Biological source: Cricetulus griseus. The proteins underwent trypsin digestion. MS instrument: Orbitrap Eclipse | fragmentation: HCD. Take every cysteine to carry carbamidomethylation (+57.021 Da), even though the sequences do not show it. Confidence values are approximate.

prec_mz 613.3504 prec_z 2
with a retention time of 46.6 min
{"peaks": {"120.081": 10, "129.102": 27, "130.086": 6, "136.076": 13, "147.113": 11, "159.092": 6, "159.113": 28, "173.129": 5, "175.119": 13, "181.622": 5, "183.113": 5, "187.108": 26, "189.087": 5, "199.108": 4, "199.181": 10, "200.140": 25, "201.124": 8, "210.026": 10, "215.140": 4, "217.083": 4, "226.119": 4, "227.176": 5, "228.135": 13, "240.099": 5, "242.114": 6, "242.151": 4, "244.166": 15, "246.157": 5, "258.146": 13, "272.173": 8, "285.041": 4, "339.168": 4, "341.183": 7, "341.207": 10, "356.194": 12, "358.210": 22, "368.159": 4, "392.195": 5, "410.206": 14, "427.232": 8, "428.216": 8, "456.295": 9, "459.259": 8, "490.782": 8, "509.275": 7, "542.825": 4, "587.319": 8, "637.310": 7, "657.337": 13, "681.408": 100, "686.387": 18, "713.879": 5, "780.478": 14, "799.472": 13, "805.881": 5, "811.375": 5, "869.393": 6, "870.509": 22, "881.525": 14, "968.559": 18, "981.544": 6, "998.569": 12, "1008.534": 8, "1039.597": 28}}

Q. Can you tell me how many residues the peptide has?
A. The peptide has 12 residues.

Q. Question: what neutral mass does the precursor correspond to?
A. Neutral mass = 2 × (m/z − 1.00728) = 1224.686 Da.

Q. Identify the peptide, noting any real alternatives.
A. NLQAIVQTPGGK (secure)

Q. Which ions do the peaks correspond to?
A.
129.102  y1-H2O
187.108  y2-NH3
200.140  a2
870.509  y9
358.210  y4
686.387  y7
410.206  b4-NH3
799.472  y8
228.135  b2
998.569  y10
356.194  b3
147.113  y1
490.782  y10-H2O++
427.232  b4
459.259  y5
587.319  y6
341.183  y4-NH3
130.086  y1-NH3
981.544  y10-NH3
339.168  b3-NH3

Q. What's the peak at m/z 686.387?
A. For m/z 686.387, the assignment is y7: the last 7 residues (VQTPGGK), charge 1+.

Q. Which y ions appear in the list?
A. y1, y4, y5, y6, y7, y8, y9 and y10.